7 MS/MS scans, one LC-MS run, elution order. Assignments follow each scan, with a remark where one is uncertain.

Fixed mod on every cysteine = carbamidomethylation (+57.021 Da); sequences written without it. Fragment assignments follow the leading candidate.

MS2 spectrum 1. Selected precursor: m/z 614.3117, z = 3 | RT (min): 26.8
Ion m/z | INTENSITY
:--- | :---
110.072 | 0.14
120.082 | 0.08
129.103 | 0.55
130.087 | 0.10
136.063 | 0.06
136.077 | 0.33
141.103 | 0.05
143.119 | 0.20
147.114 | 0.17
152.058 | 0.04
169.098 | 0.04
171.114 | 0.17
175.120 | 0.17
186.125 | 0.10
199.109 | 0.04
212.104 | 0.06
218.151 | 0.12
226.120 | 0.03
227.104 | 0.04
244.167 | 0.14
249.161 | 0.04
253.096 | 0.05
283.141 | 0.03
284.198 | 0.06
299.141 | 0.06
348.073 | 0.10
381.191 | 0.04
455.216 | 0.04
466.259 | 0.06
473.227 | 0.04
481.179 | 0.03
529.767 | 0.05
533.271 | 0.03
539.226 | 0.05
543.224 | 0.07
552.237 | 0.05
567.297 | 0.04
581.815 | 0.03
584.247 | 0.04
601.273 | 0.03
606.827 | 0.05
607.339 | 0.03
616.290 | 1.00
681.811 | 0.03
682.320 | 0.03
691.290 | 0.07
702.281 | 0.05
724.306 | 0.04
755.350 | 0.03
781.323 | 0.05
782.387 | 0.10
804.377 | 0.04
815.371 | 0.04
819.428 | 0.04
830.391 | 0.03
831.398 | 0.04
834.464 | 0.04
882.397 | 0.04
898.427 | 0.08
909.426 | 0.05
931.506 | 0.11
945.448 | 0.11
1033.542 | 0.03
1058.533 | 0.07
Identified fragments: 147.114: y1 +K | 218.151: y2 +A | 931.506: y9 | 466.259: y9++ | 381.191: b3 +KDH | 724.306: b7 | 781.323: b8 +G | 909.426: b9 +K | 455.216: b9++ | 681.811: b14++ | 755.350: b15++ +F | 129.103: y1-H2O | 130.087: y1-NH3 | 226.120: b2-H2O | 227.104: b2-NH3 | 283.141: PNA internal | 601.273: PNAGNF internal | 110.072: imm. H | 120.082: imm. F
Sequence: KDHGGNN[Deamidated]GKPNAGNFIAK isolated at M+1 65%; else KDHGGN[Deamidated]NGKPNAGNFIAK isolated at M+1 5%
Observed mass: 1839.913 Da (M+1 peak)

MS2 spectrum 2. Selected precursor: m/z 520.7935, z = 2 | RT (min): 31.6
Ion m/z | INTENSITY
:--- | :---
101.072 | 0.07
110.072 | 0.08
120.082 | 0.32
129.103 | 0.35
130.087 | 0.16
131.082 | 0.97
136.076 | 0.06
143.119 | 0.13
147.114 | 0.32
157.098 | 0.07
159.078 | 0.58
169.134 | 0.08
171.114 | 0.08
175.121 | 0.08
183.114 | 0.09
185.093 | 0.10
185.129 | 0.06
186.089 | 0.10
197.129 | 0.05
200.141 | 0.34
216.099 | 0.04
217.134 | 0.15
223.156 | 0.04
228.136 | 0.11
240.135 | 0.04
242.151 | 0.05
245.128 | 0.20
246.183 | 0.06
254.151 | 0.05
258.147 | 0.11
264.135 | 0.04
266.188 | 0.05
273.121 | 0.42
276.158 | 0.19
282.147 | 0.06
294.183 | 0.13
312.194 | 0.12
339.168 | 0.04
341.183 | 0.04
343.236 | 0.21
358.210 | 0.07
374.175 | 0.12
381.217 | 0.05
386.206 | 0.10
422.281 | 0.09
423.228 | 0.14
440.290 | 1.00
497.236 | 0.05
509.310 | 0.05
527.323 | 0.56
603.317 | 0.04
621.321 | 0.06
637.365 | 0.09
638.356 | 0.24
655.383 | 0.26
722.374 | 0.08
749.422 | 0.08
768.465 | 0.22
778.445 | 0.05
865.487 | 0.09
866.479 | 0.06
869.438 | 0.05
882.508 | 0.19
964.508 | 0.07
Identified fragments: 147.114: y1 +K | 246.183: y2 +V | 343.236: y3 +P | 440.290: y4 +P | 527.323: y5 +S | 655.383: y6 +Q | 768.465: y7 +L | 882.508: y8 +N | 159.078: b2 +SA | 273.121: b3 +N | 386.206: b4 +L | 129.103: y1-H2O | 130.087: y1-NH3 | 422.281: y4-H2O | 509.310: y5-H2O | 637.365: y6-H2O | 638.356: y6-NH3 | 865.487: y8-NH3 | 497.236: b5-NH3 | 131.082: a2 | 245.128: a3 | 358.210: a4 | 157.098: SP-CO internal | 169.134: PV-CO internal | 185.093: SP internal | 186.089: AN internal | 197.129: PV internal | 200.141: NL-CO internal | 216.099: QS internal | 228.136: NL internal | 242.151: LQ internal | 264.135: SPP-H2O internal | 282.147: SPP internal | 294.183: PPV internal | 381.217: SPPV internal | 101.072: imm. Q
Sequence: SANLQSPPVK 99%
Protein match: Copper transport protein CTR1 (CTR1, Q59NP1)
Observed mass: 1039.572 Da

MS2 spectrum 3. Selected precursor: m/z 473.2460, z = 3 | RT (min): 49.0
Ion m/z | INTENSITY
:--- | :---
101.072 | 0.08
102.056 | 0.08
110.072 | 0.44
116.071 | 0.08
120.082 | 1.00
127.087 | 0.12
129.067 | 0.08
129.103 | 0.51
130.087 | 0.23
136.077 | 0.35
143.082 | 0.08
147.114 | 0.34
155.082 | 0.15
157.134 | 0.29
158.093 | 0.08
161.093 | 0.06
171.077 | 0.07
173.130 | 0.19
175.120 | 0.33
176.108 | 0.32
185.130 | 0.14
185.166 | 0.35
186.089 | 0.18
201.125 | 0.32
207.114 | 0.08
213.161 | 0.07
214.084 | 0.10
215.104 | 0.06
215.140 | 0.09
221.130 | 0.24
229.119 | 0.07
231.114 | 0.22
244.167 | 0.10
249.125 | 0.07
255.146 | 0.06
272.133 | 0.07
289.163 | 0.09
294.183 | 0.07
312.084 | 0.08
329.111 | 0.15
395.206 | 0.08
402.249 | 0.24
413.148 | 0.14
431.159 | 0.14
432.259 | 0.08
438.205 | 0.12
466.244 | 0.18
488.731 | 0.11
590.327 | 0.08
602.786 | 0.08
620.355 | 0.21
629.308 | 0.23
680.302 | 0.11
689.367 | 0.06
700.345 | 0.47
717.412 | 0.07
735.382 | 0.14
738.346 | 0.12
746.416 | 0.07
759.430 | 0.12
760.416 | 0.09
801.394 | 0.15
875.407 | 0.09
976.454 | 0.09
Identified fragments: 147.114: y1 +K | 294.183: y2 +F | 738.346: y6 | 875.407: y7 +H | 438.205: y7++ | 976.454: y8 +T | 488.731: y8++ | 602.786: y10++ +DI | 213.161: b2 +IV | 129.103: y1-H2O | 130.087: y1-NH3 | 185.166: a2 | 466.244: ITHN internal | 101.072: imm. Q | 110.072: imm. H | 120.082: imm. F
Sequence: IVDITHNDQSFK isolated at M+1 99%
Protein match: Peroxin-3 (PEX3, A0A1D8PE25)
Observed mass: 1416.716 Da (M+1 peak)

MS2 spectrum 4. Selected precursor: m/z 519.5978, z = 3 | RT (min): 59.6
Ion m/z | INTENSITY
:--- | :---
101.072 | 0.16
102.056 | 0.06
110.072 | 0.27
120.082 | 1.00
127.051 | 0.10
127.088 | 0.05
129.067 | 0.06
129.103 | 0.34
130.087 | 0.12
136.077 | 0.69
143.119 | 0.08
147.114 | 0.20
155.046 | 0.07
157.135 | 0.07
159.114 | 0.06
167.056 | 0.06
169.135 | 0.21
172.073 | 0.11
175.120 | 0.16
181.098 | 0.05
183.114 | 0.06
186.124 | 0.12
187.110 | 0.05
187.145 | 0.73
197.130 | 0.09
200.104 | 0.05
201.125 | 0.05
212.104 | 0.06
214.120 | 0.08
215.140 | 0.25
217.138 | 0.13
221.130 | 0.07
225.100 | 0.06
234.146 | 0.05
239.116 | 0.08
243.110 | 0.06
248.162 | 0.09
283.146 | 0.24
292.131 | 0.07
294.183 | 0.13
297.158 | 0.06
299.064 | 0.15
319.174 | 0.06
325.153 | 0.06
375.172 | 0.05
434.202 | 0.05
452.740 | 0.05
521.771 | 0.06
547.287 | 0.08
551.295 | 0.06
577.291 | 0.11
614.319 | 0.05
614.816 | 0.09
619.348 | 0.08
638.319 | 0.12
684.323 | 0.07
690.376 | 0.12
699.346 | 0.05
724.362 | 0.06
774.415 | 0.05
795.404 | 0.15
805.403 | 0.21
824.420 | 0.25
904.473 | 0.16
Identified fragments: 175.120: y1 +R | 577.291: y4 +CNK | 690.376: y5 +I | 805.403: y6 +D | 904.473: y7 +V | 452.740: y7++ | 614.319: y10-H2O++ | 614.816: y10-NH3++ | 283.146: a2 | 101.072: imm. Q | 120.082: imm. F | 136.077: imm. Y
Sequence: FYQNVVDICNKR isolated at M+1 85%
Protein match: Mitochondrial 15S rRNA processing factor CCM1 (PPR4, A0A1D8PN34)
Observed mass: 1555.772 Da (M+1 peak)

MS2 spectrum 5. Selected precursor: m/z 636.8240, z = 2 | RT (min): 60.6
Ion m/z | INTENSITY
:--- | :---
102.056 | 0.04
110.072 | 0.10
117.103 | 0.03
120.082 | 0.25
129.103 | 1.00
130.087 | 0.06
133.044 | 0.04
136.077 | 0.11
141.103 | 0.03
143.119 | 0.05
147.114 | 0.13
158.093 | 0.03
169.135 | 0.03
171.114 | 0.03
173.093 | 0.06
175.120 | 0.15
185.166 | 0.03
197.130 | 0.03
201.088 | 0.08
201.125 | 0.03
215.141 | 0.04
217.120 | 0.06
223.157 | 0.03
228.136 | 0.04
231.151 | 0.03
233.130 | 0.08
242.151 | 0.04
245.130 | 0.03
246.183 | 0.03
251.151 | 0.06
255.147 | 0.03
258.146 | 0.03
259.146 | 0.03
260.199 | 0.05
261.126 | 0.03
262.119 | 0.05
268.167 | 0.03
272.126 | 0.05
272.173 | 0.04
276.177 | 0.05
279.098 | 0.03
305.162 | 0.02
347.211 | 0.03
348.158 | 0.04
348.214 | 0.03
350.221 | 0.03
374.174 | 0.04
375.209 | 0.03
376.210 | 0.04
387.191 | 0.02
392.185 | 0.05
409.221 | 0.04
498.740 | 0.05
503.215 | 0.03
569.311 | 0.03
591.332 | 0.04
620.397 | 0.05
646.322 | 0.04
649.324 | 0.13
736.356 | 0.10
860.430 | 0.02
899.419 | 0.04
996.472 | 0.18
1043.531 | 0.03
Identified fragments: 147.114: y1 +K | 649.324: y5 | 736.356: y6 +S | 899.419: y7 +Y | 129.103: y1-H2O | 130.087: y1-NH3 | 258.146: y2-H2O | 387.191: y3-H2O | 259.146: b2-NH3 | 348.158: PYS internal | 374.174: PFE internal | 503.215: PFEE internal | 102.056: imm. E | 120.082: imm. F | 136.077: imm. Y
Sequence: FKPYSPFEEK isolated at M+1 99%
Protein match: GPI ethanolamine phosphate transferase 1 (MCD4, Q5A3M6)
Observed mass: 1271.633 Da (M+1 peak)

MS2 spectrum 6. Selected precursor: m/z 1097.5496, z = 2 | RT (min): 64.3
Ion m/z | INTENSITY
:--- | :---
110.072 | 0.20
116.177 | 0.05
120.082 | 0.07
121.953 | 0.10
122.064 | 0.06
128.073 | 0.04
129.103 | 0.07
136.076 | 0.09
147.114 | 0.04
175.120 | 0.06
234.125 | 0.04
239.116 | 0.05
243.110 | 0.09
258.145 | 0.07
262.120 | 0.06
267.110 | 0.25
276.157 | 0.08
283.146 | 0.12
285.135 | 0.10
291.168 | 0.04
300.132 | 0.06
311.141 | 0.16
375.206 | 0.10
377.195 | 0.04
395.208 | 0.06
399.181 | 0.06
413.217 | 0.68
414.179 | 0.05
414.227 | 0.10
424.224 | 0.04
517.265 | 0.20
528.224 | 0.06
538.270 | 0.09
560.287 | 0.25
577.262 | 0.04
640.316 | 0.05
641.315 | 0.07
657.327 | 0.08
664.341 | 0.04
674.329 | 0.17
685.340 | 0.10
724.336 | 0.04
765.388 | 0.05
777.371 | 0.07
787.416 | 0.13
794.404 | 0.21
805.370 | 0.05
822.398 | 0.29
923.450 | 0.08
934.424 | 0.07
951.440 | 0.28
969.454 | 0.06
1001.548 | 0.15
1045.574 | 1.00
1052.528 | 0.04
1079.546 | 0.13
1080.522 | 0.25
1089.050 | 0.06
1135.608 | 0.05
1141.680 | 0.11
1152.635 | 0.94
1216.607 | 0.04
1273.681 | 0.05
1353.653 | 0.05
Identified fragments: 147.114: y1 +K | 291.168: y3 +GS | 517.265: y5 +PE | 664.341: y6 +F | 765.388: y7 +T | 1216.607: y11 | 1353.653: y12 +H | 243.110: b2 +NQ | 300.132: b3 +G | 413.217: b4 +L | 129.103: y1-H2O | 395.208: b4-H2O | 110.072: imm. H | 120.082: imm. F
Sequence: NQGLSGGLLHSHVQTFPEGSK isolated at M+1 55%
Observed mass: 2193.085 Da (M+1 peak)

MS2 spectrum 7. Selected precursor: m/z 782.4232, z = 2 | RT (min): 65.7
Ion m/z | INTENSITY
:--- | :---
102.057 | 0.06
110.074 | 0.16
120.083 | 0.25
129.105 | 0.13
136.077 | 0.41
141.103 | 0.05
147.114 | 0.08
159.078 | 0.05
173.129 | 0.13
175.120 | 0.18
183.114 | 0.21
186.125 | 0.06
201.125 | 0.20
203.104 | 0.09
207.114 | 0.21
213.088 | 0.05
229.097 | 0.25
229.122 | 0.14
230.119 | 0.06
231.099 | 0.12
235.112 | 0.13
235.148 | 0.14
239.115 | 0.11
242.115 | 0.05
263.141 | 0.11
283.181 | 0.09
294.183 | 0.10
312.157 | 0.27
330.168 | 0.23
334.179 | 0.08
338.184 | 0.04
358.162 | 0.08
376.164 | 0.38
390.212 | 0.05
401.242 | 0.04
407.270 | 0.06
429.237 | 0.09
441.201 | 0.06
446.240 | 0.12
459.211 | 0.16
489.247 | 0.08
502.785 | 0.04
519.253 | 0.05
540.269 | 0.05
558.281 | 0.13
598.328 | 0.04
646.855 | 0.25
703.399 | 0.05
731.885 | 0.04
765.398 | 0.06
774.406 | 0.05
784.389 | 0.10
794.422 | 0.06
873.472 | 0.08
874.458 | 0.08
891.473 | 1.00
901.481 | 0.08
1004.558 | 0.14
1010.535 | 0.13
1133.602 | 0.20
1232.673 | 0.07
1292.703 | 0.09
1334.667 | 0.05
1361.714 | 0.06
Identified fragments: 175.120: y1 +R | 390.212: y3 +NT | 519.253: y4 +E | 794.422: y6 +FK | 891.473: y7 +P | 446.240: y7++ | 1004.558: y8 +I | 502.785: y8++ | 1133.602: y9 +E | 1232.673: y10 +V | 1361.714: y11 +E | 731.885: y12++ +T | 201.125: b2 +VT | 330.168: b3 +E | 429.237: b4 +V | 558.281: b5 +E | 183.114: b2-H2O | 312.157: b3-H2O | 540.269: b5-H2O | 173.129: a2 | 401.242: a4 | 203.104: TE-CO internal | 213.088: TE-H2O internal | 229.122: EV internal | 231.099: TE internal | 358.162: EVE internal | 459.211: TEVE internal | 120.083: imm. F
Sequence: VTEVEIPFKENTR isolated at M+2 99%
Protein match: Sbp1p (SBP1, Q5ANP6)
Observed mass: 1562.832 Da (M+2 peak)

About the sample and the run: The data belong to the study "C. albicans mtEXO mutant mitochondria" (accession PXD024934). Sample: Candida albicans. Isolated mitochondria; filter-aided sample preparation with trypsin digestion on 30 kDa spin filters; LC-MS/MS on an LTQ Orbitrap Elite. Digest: trypsin. These are HCD spectra acquired on LTQ Orbitrap Elite.